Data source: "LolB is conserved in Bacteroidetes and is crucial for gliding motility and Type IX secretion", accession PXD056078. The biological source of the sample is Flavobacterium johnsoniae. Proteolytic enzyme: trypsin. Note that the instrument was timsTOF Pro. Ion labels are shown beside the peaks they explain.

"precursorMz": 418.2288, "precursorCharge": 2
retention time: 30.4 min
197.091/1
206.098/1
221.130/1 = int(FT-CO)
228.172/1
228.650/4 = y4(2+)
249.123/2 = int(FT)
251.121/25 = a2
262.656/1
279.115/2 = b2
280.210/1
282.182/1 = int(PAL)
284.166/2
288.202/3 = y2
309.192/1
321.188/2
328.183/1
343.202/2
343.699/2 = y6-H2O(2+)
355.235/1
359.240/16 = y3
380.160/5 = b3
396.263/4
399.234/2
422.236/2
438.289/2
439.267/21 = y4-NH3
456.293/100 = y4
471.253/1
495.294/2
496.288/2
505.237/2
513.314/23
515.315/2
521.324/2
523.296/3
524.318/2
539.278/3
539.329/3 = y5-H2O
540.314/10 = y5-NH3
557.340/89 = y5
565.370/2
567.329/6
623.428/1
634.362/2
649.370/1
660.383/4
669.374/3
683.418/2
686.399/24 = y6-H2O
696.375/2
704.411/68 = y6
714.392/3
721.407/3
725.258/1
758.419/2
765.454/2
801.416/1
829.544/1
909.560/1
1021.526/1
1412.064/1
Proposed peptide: MFTPALR [very high]
Mods: none | Elemental formula: C38H62N10O9S | Mass error: +1.0 ppm | Cleavages seen: 5 of 6 | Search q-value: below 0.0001 | Species: Flavobacterium johnsoniae | Precursor neutral mass: 834.443 Da | Order not fixed by the main ion series: L6-R7